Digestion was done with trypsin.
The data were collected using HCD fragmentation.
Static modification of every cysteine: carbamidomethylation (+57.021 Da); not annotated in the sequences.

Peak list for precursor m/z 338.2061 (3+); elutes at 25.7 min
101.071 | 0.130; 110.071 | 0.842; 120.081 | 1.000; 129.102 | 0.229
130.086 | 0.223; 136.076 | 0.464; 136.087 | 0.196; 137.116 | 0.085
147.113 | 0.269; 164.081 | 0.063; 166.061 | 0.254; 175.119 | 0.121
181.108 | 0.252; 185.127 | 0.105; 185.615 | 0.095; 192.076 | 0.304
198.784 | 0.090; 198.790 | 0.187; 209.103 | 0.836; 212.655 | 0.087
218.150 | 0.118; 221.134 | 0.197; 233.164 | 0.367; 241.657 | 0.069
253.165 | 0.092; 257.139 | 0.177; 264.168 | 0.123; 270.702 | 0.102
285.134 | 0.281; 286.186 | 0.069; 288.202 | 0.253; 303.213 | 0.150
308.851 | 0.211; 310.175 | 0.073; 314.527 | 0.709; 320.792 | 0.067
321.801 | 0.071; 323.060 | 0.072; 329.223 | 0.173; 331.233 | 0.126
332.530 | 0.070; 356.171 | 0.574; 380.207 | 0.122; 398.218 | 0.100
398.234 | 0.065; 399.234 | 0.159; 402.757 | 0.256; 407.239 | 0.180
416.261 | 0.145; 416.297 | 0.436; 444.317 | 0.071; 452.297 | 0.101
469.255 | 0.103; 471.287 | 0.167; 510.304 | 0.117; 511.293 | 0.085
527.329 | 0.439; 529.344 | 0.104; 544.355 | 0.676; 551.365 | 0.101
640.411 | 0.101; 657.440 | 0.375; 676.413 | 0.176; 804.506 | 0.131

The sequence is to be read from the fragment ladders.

Precursor m/z = 338.2061, charge = 3+, neutral mass = 1011.596 Da.

Stepping through the y ions from the C-terminus, beginning from water plus a proton (19.018):
y1 147.113: +128.095 = K
y2 303.213: +156.100 = R
y3 416.297: +113.084 = L/I
y4 544.355: +128.058 = Q
y5 657.440: +113.085 = L/I
y6 804.506: +147.066 = F
Last y ion to whole peptide (MH+): 208.10 = a gap that fits A + H (order open)

b series, read from the N-terminus, beginning at a proton (1.007):
b2 209.103: +208.096 = a gap that fits A + H (order open)
b3 356.171: +147.068 = F
b4 469.255: +113.084 = L/I

Reading, N- to C-terminus: <gap 208.096>FLQLRK (unresolved stretches are given as masses). Leu and Ile weigh the same, so both are written L.

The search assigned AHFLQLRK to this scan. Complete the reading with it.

- AH: calculated 208.096, observed 208.096
Its calculated mass is 1011.598 Da, and the precursor gives 1011.596.

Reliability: confident, 99%
Marked peaks: 147.113: y1, 303.213: y2, 416.297: y3, 544.355: y4, 657.440: y5, 329.223: y5^2, 804.506: y6, 402.757: y6^2, 471.287: y7^2, 314.527: y7^3, 209.103: b2, 356.171: b3, 469.255: b4, 129.102: y1-18, 130.086: y1-17, 286.186: y2-17, 527.329: y4-17, 264.168: y4-17^2, 640.411: y5-17, 181.108: a2, 332.530: parent-17^3, 257.139: int(HF-28), 285.134: int(HF), 398.218: int(HFL), 101.071: immonium Q, 110.071: immonium H, 120.081: immonium F